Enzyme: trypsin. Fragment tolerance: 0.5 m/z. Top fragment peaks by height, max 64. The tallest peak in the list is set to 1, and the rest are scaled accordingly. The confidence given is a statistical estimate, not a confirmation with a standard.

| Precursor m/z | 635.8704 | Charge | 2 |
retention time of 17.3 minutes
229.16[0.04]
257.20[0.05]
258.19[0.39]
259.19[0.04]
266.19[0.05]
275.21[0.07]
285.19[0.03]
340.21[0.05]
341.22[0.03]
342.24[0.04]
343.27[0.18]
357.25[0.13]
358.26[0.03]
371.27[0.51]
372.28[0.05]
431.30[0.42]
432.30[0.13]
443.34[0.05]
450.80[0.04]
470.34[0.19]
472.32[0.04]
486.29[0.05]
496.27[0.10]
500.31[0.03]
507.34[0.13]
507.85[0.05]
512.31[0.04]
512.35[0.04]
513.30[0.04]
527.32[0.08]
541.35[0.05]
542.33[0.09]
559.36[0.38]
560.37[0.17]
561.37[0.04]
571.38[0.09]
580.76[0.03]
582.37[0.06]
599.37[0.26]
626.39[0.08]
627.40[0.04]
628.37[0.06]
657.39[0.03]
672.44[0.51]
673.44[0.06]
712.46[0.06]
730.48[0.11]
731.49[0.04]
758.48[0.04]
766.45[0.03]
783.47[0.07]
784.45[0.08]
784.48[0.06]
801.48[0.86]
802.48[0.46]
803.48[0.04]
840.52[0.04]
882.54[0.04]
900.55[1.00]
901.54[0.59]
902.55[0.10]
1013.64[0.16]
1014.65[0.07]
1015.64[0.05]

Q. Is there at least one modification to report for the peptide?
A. Modifications to report: none.

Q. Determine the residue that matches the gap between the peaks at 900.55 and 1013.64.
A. Difference 113.09, in line with leucine or isoleucine (L/I) (residue mass 113.08).

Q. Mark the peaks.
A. 275.21 = y(2); 431.30 = y(4); 559.36 = y(5); 672.44 = y(6); 801.48 = y(7); 900.55 = y(8); 450.80 = y(8)^2; 1013.64 = y(9); 507.34 = y(9)^2; 258.19 = b(3); 371.27 = b(4); 470.34 = b(5); 599.37 = b(6); 712.46 = b(7); 840.52 = b(8); 257.20 = y(2)-18; 357.25 = y(3)-17; 541.35 = y(5)-18; 542.33 = y(5)-17; 783.47 = y(7)-18; 784.45 = y(7)-17; 882.54 = y(8)-18; 343.27 = a(4); 571.38 = a(6); 358.26 = y(3)-17 iso1; 372.28 = b(4) iso1; 432.30 = y(4) iso1; 560.37 = y(5) iso1; 673.44 = y(6) iso1; 802.48 = y(7) iso1; 901.54 = y(8) iso1; 1014.65 = y(9) iso1

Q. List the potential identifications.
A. {"SGLIVEIQGVQK": 0.99}

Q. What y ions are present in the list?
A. y2, y4, y5, y6, y7, y8 and y9.

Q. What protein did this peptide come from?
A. Phospholipid-transporting ATPase DNF2 (DNF2, Q12675), residues 866 to 877.

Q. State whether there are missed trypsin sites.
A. Missed sites: 0.

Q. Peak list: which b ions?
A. b3, b4, b5, b6, b7 and b8.